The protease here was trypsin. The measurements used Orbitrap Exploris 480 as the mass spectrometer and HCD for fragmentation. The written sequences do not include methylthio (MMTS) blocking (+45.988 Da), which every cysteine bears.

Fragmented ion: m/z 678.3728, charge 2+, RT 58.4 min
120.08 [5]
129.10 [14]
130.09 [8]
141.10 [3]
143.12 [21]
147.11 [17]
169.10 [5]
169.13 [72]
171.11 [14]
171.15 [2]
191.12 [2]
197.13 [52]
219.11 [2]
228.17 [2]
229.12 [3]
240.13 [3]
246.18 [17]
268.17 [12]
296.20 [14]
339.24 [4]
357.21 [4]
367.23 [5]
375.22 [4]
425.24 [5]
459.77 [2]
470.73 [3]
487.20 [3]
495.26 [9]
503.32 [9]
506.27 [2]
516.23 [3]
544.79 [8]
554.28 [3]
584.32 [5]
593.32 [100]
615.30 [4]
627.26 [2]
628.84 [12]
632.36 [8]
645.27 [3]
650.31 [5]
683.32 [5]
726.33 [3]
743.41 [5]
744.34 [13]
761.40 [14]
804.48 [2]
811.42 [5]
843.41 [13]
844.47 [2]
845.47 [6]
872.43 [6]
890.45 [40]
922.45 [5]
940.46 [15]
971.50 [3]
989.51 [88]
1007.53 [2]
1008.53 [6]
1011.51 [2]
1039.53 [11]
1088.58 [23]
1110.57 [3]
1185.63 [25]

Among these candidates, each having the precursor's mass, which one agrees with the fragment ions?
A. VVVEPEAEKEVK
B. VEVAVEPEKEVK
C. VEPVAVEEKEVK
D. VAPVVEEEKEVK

Candidate D, VAPVVEEEKEVK. Counting the matched b and y ions gives 7 for A, 8 for B, 10 for C and 18 for D.

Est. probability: 99%
Assigned peaks: y10 2+ = 593.32, y8 = 989.51, int(PV-CO) = 169.13, int(PV) = 197.13, y7 = 890.45, y10 = 1185.63, y9 = 1088.58, a2 = 143.12, y2 = 246.18, y1 = 147.11, y1-H2O = 129.10, y6 = 761.40, b2 = 171.11, int(PVV) = 296.20, y11 2+ = 628.84, b3 = 268.17, y8 2+ = 495.26, y4 = 503.32, y5 = 632.36, y1-NH3 = 130.09, y9 2+ = 544.79, y7-H2O = 872.43, b4 = 367.23, int(PVVE) = 425.24, int(PVVEEE) = 683.32, y10-H2O 2+ = 584.32, int(AP) = 169.10, y3-H2O = 357.21, a4 = 339.24, y3 = 375.22, int(PVVEE) = 554.28, y8-H2O = 971.50, b10 = 1110.57, int(AP-CO) = 141.10, int(VEEE) = 487.20, int(VE) = 229.12, int(EEEK) = 516.23, y2-H2O = 228.17